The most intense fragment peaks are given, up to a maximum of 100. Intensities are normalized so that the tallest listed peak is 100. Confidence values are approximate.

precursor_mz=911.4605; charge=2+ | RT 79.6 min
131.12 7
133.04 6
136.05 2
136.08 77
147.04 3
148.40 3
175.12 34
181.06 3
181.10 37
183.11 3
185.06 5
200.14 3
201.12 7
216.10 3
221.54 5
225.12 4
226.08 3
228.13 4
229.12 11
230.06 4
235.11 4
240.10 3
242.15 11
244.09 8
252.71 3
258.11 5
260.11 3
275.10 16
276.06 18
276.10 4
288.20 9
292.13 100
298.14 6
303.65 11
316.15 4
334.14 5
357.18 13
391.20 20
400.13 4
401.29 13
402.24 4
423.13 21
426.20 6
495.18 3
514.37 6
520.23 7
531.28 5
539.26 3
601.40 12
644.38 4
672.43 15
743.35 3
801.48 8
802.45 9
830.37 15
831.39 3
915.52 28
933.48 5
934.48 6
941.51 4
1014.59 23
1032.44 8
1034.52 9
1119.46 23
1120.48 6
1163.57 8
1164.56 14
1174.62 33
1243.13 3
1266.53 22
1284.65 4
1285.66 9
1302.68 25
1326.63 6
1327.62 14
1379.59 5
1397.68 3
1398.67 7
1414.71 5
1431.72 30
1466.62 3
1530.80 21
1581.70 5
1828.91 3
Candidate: YQVEQC[Carbamidomethyl]VNEASIIIR [high, 99%]
Calculated mass: 1820.9091 Da; Precursor mass error: -1.4 ppm; Intensity explained: 58%; Backbone bonds with an ion: 13 of 14; Protein's organism: Homo sapiens; Precursor neutral mass: 1820.906 Da; Order taken from the database: Y1-Q2
Fragment assignments:
| m/z | ion |
|---|---|
| 133.04 | imm(C(cam)) |
| 136.08 | imm(Y) |
| 175.12 | y1+ |
| 183.11 | internal-SI-H2O |
| 200.14 | internal-QV-CO |
| 201.12 | internal-SI |
| 226.08 | internal-NE-H2O |
| 228.13 | internal-QV |
| 229.12 | internal-VE |
| 240.10 | internal-EQ-H2O |
| 244.09 | internal-NE |
| 258.11 | internal-EQ |
| 275.10 | b2-NH3+ |
| 288.20 | y2+ |
| 292.13 | b2+ |
| 391.20 | b3+ |
| 401.29 | y3+ |
| 514.37 | y4+ |
| 520.23 | b4+ |
| 601.40 | y5+ |
| 672.43 | y6+ |
| 801.48 | y7+ |
| 915.52 | y8+ |
| 1014.59 | y9+ |
| 1174.62 | y10+ |
| 1285.66 | y11-NH3+ |
| 1302.68 | y11+ |
| 1431.72 | y12+ |
| 1530.80 | y13+ |
Apparently also in the isolation window: LQDSLFSSDSGFSNYR, charge 2, m/z 911.91; its peaks: b2+ 242.15, b3+ 357.18, y4+ 539.26, y7+ 830.37, y9+ 1032.44, y10+ 1119.46, y11+ 1266.53

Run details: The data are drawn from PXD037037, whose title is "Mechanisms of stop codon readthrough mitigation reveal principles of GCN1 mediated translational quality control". Species listed for the study: Caenorhabditis elegans and Homo sapiens. Protease used: trypsin. The instrument in this experiment was Q Exactive HF; ions were fragmented by HCD.